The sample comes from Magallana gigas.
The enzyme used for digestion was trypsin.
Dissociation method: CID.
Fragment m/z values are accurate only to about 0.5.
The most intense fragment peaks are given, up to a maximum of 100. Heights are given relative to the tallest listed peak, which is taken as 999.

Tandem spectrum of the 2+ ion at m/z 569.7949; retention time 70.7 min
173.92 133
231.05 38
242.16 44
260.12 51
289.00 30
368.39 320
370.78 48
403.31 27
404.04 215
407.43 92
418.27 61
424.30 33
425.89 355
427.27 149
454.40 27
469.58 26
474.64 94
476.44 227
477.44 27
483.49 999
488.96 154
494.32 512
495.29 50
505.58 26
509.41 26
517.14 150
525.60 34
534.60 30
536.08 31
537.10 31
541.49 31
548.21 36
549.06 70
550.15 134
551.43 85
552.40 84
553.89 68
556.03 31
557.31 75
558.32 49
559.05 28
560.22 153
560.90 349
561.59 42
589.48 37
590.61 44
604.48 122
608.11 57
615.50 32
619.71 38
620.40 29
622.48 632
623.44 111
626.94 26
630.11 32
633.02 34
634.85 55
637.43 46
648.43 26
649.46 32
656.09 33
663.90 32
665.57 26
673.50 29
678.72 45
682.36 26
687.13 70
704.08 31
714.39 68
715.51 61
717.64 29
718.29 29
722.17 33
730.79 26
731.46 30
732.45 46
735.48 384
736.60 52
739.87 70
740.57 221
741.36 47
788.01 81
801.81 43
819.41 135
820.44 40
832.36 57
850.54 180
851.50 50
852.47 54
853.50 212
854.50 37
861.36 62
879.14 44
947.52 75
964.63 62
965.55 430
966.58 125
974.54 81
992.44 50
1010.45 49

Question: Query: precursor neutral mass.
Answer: 1137.575 Da; that is (m/z − 1.00728) times 2.

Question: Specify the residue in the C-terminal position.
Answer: Lysine (K)

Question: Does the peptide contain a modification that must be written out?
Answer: Yes. The peptide carries the following: acetylation on the N-terminus.

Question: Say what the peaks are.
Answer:
260.12 y2 +LK
407.43 y3 +F
494.32 y4 +S
622.48 y5 +K
735.48 y6 +I
368.39 y6 2+
850.54 y7 +D
425.89 y7 2+
965.55 y8 +D
483.49 y8 2+
173.92 b1 +(+42.01)-M
289.00 b2 +D
404.04 b3 +D
517.14 b4 +I
732.45 b6 +KS
992.44 b8 +FL
242.16 y2-H2O
476.44 y4-H2O
604.48 y5-H2O
947.52 y8-H2O
714.39 b6-H2O
861.36 b7-H2O
974.54 b8-H2O
560.90 precursor-H2O 2+
495.29 y4 isotope
623.44 y5 isotope
736.60 y6 isotope
966.58 y8 isotope

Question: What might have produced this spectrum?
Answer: (+42.01)-MDDIKSFLK (99%)

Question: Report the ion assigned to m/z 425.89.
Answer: The peak at m/z 425.89 comes from y7 2+, that is, the last 7 residues (DIKSFLK), charge 2+.

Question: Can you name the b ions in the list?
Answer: b1, b2, b3, b4, b6 and b8.

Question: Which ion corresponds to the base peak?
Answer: That peak, m/z 483.49, is y8 2+: the last 8 residues (DDIKSFLK), charge 2+.

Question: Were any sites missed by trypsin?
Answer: 1 found, after K5.